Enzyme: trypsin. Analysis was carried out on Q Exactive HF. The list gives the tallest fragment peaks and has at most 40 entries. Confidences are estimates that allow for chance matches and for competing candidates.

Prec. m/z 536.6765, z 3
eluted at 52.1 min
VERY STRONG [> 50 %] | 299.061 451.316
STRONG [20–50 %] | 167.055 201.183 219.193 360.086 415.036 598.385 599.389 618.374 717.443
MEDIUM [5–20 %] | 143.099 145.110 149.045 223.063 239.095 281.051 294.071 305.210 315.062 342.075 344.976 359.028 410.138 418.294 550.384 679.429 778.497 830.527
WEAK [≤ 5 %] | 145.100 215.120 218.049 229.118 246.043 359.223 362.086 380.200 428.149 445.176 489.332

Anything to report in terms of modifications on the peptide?
Reportable modification: yes; an iTRAQ 8-plex tag on the N-terminus and an iTRAQ 8-plex tag on K9.

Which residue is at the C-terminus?
K (lysine).

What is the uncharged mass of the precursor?
1607.008 Da, i.e. (m/z − 1.00728) × 3.

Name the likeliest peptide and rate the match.
(itraq8)-LAEVIVEVK(itraq8)
Reliability: near certain, 99%

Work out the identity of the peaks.
451.316: y1 | 618.374: b3 | 717.443: b4 | 830.527: b5 | 550.384: y2 | 679.429: y3 | 305.210: intact tag | 418.294: b1 | 778.497: y4 | 489.332: b2

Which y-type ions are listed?
y1, y2, y3 and y4.